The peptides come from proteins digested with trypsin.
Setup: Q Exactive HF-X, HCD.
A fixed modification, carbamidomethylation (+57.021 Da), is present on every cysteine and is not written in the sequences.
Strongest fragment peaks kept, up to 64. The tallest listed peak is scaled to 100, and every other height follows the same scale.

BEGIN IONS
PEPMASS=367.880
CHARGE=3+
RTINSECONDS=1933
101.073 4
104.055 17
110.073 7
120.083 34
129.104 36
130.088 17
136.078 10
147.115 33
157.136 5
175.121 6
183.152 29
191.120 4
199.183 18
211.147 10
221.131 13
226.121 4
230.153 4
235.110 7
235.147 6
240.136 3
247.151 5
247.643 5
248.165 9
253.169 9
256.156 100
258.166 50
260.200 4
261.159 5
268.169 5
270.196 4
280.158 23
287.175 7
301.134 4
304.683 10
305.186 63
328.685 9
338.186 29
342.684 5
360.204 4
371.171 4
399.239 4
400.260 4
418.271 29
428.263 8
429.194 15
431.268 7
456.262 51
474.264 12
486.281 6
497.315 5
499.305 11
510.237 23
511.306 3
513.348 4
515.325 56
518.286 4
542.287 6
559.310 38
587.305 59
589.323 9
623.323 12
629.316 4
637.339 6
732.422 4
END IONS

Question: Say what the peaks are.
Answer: 104.055 (M immonium) | 129.104 (y1-H2O) | 130.088 (y1-NH3) | 147.115 (y1) | 183.152 (int(PI-CO)) | 191.120 (b3-H2O++) | 211.147 (int(PI)) | 230.153 (y2-H2O) | 248.165 (y2) | 253.169 (b2-NH3) | 258.166 (y5++) | 268.169 (int(PIG)) | 270.196 (b2) | 287.175 (y3-H2O) | 305.186 (y3) | 342.684 (b6++) | 399.239 (b3) | 400.260 (y4-H2O) | 418.271 (y4) | 456.262 (b4) | 497.315 (y5-H2O) | 515.325 (y5) | 559.310 (a5) | 587.305 (b5)

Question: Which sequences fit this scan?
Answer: LREGMPIGTK (confident, 99%)

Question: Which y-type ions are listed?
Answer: y1, y2, y3, y4 and y5.

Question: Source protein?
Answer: Large ribosomal subunit protein uL5 (rplE, A0A2R7ZU81, Carnobacterium divergens), residues 79 to 88 (other genes whose proteins hold it: 1).

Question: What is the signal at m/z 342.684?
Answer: The peak at m/z 342.684 is assigned to b6++, which represents the first 6 residues (LREGMP), charge 2+.